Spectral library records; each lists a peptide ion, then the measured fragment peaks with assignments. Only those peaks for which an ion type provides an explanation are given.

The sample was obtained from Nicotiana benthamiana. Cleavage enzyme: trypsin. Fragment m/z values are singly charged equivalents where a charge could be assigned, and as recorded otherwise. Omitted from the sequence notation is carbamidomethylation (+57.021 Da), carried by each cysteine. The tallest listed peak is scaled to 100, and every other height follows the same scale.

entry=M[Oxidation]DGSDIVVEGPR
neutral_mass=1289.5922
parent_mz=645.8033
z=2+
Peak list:
175.119:17% y(1),
263.069:41% b(2),
329.193:38% y(3),
458.235:34% y(4),
522.150:15% b(5),
557.303:64% y(5),
656.372:100% y(6),
769.457:39% y(7),
884.483:50% y(8),
971.513:35% y(9),
1028.537:68% y(10),
1143.561:24% y(11)
$$$$
Estimated confidence: high, 99%